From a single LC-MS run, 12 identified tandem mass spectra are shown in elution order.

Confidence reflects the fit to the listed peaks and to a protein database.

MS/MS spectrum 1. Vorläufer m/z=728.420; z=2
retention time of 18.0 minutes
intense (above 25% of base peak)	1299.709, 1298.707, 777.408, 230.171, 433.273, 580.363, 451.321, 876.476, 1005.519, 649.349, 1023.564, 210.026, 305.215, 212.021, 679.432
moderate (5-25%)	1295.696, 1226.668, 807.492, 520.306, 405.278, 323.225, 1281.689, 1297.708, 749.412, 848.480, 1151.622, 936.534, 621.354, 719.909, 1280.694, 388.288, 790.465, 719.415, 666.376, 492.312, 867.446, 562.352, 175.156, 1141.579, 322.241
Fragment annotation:
* 305.215 = whole tag
* 405.278 = a1
* 433.273 = b1
* 451.321 = y1
* 492.312 = a2
* 520.306 = b2
* 562.352 = y2-H2O
* 580.363 = y2
* 621.354 = a3
* 649.349 = b3
* 679.432 = y3
* 719.415 = precursor-H2O 2+
* 719.909 = precursor-NH3 2+
* 749.412 = a4
* 777.408 = b4
* 790.465 = y4-NH3
* 807.492 = y4
* 848.480 = a5
* 876.476 = b5
* 936.534 = y5
* 1005.519 = b6
* 1023.564 = y6
Rank 1: (+304.21)-QSEQVEK(+304.21)
Certainty: 99%
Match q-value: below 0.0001; Protein: Clathrin light chain B (Cltb, Q6IRU5); Position in protein: 143-149; Order not fixed by the main ion series: none

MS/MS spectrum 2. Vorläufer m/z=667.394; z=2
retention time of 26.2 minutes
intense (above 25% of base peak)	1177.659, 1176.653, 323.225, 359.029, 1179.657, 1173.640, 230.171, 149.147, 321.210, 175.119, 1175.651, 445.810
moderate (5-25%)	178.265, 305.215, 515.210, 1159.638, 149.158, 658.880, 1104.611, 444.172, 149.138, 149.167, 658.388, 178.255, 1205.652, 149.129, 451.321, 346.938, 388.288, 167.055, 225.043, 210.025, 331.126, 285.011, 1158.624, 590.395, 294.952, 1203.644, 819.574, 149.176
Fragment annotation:
* 175.119 = y1
* 305.215 = whole tag
* 444.172 = b4
* 445.810 = y5 2+
* 515.210 = b5
* 590.395 = y2-NH3
* 658.388 = precursor-H2O 2+
* 658.880 = precursor-NH3 2+
* 819.574 = y4
Rank 1: (+42.01)-ATNDAVLK(+304.21)R
Certainty: 90%
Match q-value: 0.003; Protein: Aminoacyl tRNA synthase complex-interacting multifunctional protein 1 (Aimp1, P31230); Position in protein: 2-10; Order not fixed by the main ion series: A1-D4, V6-K8

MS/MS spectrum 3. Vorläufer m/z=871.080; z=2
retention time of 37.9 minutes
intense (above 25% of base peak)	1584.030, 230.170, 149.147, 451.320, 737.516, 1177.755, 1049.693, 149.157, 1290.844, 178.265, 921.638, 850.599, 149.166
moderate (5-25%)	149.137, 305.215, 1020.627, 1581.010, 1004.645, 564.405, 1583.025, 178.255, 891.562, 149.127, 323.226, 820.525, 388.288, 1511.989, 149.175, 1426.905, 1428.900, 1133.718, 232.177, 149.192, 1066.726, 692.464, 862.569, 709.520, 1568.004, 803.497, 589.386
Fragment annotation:
* 305.215 = whole tag
* 451.320 = y1
* 564.405 = y2
* 589.386 = b5 2+
* 692.464 = y3
* 709.520 = a1
* 737.516 = b1
* 803.497 = y4-NH3
* 820.525 = y4
* 850.599 = b2
* 862.569 = precursor-NH3 2+
* 891.562 = y5
* 921.638 = b3
* 1004.645 = y6
* 1049.693 = b4
* 1177.755 = b5
* 1290.844 = b6
Rank 1: (+304.21)-K(+304.21)LAQQIK(+304.21)
Certainty: 99%
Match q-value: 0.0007; Protein: Bifunctional methylenetetrahydrofolate dehydrogenase/cyclohydrolase, mitochondrial (Mthfd2, P18155); Position in protein: 44-50; Order not fixed by the main ion series: none

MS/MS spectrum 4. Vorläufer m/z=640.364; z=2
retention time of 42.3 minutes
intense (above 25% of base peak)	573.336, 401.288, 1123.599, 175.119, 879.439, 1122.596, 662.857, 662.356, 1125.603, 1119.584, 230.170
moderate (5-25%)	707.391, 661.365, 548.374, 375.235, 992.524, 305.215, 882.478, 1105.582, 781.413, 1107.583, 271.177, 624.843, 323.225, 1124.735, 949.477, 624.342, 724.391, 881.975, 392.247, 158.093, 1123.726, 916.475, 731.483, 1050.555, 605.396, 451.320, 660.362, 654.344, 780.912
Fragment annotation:
* 158.093 = y1-NH3
* 175.119 = y1
* 271.177 = y2-NH3
* 305.215 = whole tag
* 392.247 = b1
* 401.288 = y3
* 573.336 = y5
* 707.391 = b4
* 879.439 = b6
* 992.524 = b7
Rank 1: (+304.21)-SSLDGDIIR
Certainty: 99%
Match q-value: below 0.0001; Protein: Leucyl-cystinyl aminopeptidase (Lnpep, Q8C129); Position in protein: 912-920; Order not fixed by the main ion series: S2-D4, G5-D6

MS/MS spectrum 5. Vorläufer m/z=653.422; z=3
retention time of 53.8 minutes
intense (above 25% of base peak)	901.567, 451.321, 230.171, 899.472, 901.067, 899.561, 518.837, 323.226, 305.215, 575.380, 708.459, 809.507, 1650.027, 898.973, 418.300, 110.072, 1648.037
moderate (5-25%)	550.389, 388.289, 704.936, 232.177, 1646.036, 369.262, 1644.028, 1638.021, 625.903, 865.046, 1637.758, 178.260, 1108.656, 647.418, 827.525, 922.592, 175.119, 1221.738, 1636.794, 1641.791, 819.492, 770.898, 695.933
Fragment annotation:
* 305.215 = whole tag
* 369.262 = b1 2+
* 451.321 = y1
* 518.837 = b4 2+
* 550.389 = y2
* 575.380 = b5 2+
* 625.903 = b6 2+
* 647.418 = precursor-H2O 3+
* 695.933 = b8-H2O 2+
* 704.936 = b8 2+
* 708.459 = y4
* 809.507 = y5
* 922.592 = y6
* 1108.656 = y8
* 1221.738 = y9
Rank 1: (+304.21)-K(+304.21)LGELTGTVK(+304.21)
Certainty: 99%
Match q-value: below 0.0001; Protein: Mitochondrial import inner membrane translocase subunit TIM44 (Timm44, O35857); Position in protein: 121-130; Order not fixed by the main ion series: G3-E4, G7-T8

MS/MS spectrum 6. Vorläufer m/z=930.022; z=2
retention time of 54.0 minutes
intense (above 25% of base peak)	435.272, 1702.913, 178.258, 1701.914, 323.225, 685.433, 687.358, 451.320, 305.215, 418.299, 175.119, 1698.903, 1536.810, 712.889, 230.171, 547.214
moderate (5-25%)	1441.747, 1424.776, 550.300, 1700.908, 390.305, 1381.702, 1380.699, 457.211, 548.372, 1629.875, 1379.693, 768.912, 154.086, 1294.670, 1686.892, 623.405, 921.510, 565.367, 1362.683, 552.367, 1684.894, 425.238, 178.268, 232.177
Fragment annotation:
* 175.119 = y1
* 305.215 = whole tag
* 390.305 = a1
* 418.299 = b1
* 435.272 = y3
* 550.300 = y4
* 712.889 = b10 2+
* 921.510 = precursor-NH3 2+
* 1424.776 = b10
* 1441.747 = y12
Rank 1: (+304.21)-ITASDRLFTDIFR
Certainty: 90%
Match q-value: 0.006; Protein: WD repeat- and FYVE domain-containing protein 4 (Wdfy4, E9Q2M9); Position in protein: 493-505; Order not fixed by the main ion series: T2-T9, I11-F12

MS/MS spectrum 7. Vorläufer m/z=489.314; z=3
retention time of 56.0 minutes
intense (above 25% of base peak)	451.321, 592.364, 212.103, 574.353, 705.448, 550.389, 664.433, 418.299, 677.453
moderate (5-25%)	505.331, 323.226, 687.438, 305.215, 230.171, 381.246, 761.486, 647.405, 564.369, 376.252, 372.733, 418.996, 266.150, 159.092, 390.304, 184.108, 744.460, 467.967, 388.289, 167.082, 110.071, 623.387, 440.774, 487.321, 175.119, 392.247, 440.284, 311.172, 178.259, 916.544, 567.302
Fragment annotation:
* 184.108 = PN-CO internal
* 212.103 = PN internal
* 305.215 = whole tag
* 311.172 = PNV internal
* 372.733 = y4-NH3 2+
* 381.246 = y4 2+
* 390.304 = a1
* 418.299 = b1
* 451.321 = y1
* 487.321 = b2-H2O
* 505.331 = b2
* 550.389 = y2
* 564.369 = a3
* 574.353 = b3-H2O
* 592.364 = b3
* 647.405 = y3-NH3
* 664.433 = y3
* 677.453 = a4
* 687.438 = b4-H2O
* 705.448 = b4
* 744.460 = y4-NH3
* 761.486 = y4
* 916.544 = b6
Rank 1: (+304.21)-ISSLPNVK(+304.21)
Certainty: 99%
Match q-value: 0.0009; Order not fixed by the main ion series: none

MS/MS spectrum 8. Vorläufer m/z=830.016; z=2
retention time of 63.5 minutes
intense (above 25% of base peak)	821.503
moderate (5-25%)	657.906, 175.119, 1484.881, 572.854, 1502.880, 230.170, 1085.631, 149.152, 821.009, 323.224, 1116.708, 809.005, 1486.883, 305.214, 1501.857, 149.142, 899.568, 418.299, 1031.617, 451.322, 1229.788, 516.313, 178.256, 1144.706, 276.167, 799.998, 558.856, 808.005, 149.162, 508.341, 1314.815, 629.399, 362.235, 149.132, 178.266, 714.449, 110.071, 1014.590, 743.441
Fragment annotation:
* 175.119 = y1
* 305.214 = whole tag
* 418.299 = b1
* 516.313 = b7 2+
* 572.854 = b8 2+
* 629.399 = b9 2+
* 657.906 = b10 2+
* 714.449 = b11 2+
* 743.441 = b4-NH3
* 821.009 = precursor-H2O 2+
* 821.503 = precursor-NH3 2+
* 899.568 = y9
* 1014.590 = b7-NH3
* 1031.617 = b7
* 1085.631 = y11
* 1116.708 = a8
* 1144.706 = b8
* 1314.815 = b10
Rank 1: (+304.21)-IRGETLGIIGLGR
Certainty: 99%
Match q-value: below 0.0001; Protein: C-terminal-binding protein 1 (Ctbp1, O88712); Position in protein: 172-184; Order not fixed by the main ion series: G3-E4, T5-G7

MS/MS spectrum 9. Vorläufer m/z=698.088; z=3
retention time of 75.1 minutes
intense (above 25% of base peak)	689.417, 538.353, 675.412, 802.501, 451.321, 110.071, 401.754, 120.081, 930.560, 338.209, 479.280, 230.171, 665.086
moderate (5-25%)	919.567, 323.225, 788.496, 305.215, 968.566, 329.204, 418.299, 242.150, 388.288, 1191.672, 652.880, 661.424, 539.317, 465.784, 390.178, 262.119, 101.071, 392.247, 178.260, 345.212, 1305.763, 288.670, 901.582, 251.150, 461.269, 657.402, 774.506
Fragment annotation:
* 101.071 = immonium Q
* 110.071 = immonium H
* 120.081 = immonium F
* 242.150 = IQ internal
* 251.150 = LH internal
* 262.119 = FN internal
* 305.215 = whole tag
* 329.204 = y3-H2O 2+
* 338.209 = y3 2+
* 390.178 = QFN internal
* 392.247 = b1
* 451.321 = y1
* 461.269 = b2-H2O
* 479.280 = b2
* 538.353 = y2
* 657.402 = y3-H2O
* 661.424 = a4
* 675.412 = y3
* 689.417 = b4
* 774.506 = a5
* 788.496 = y4
* 802.501 = b5
* 901.582 = y5
* 930.560 = b6
* 1191.672 = b8
Rank 1: (+304.21)-SSPLIQFNLLHSK(+304.21)
Certainty: 99%
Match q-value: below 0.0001; Protein: AP-2 complex subunit alpha-2 (Ap2a2, P17427); Position in protein: 516-528; Order not fixed by the main ion series: P3-L4, F7-N8

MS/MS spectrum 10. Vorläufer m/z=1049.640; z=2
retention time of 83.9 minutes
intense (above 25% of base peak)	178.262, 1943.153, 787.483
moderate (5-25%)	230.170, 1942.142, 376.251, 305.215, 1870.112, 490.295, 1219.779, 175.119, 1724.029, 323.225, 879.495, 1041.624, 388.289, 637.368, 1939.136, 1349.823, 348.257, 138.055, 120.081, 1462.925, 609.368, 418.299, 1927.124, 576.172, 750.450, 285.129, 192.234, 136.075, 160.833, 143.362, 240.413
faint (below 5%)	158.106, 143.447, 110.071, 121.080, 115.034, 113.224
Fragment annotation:
* 120.081 = immonium F
* 175.119 = y1
* 305.215 = whole tag
* 348.257 = a1
* 376.251 = b1
* 490.295 = b2
* 609.368 = a3
* 637.368 = b3
* 750.450 = b4
* 787.483 = y7
* 879.495 = b5
* 1219.779 = y8
Rank 1: (+304.21)-ANFLEK(+304.21)PVLGFVR
Certainty: 99%
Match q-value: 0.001; Protein: Band 3 anion transport protein (Slc4a1, P04919); Position in protein: 247-259; Order not fixed by the main ion series: P7-V12

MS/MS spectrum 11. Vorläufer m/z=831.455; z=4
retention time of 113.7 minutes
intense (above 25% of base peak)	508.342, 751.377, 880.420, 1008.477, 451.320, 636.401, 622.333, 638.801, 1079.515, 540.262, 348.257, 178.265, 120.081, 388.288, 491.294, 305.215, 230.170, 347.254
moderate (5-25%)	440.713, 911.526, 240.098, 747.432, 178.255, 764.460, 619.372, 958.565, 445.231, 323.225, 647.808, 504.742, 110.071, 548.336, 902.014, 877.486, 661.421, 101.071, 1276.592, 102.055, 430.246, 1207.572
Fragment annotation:
* 101.071 = immonium Q
* 102.055 = immonium E
* 120.081 = immonium F
* 305.215 = whole tag
* 451.320 = y1
* 491.294 = b1
* 508.342 = y2
* 548.336 = DK(+304.21) internal
* 619.372 = y3-NH3
* 622.333 = b2
* 636.401 = y3
* 661.421 = IDK(+304.21) internal
* 747.432 = y4-NH3
* 751.377 = b3
* 764.460 = y4
* 880.420 = b4
* 902.014 = y11 2+
* 911.526 = y5
* 958.565 = y12 2+
* 1008.477 = b5
* 1079.515 = b6
* 1207.572 = b7
* 1276.592 = b8-H2O
Rank 1: (+304.21)-WMEEQAQSLIDK(+304.21)TTAAFQQGK(+304.21)
Certainty: 99%
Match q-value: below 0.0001; Protein: U1 small nuclear ribonucleoprotein C (Snrpc, Q62241); Position in protein: 41-61; Order not fixed by the main ion series: S8-L9, D11-A16

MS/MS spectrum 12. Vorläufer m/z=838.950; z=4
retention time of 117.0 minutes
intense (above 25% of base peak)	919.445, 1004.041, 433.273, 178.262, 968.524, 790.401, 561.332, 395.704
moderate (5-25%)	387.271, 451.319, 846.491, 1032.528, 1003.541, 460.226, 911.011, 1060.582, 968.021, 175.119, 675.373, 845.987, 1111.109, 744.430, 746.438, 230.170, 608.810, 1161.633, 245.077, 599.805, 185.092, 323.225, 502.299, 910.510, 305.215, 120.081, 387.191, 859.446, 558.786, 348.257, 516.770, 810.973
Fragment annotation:
* 175.119 = y1
* 245.077 = DE internal
* 305.215 = whole tag
* 387.271 = y3
* 433.273 = b1
* 502.299 = y4
* 561.332 = b2
* 675.373 = b3
* 744.430 = y6
* 746.438 = y10 2+
* 790.401 = b4
* 845.987 = y12 2+
* 846.491 = y12 2+ isotope
* 859.446 = y7
* 910.510 = y13 2+
* 911.011 = y13 2+ isotope
* 919.445 = b5
* 968.021 = y14 2+
* 968.524 = y14 2+ isotope
* 1003.541 = y15 2+
* 1032.528 = b6
Rank 1: (+304.21)-QQNDELTTLADEAQSLK(+304.21)DEIDVLR
Certainty: 99%
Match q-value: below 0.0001; Protein: Protein Hook homolog 3 (Hook3, Q8BUK6); Position in protein: 284-307; Order not fixed by the main ion series: T7-L9, A13-Q14, S15-K17, E19-I20, V22-L23

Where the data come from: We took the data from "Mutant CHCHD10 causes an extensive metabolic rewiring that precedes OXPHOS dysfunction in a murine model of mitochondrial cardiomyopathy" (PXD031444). The sample derives from Mus musculus. Experimental condition: material: heart. The proteins were cleaved with trypsin. Spectra from Orbitrap Fusion Lumos, fragmentation method HCD.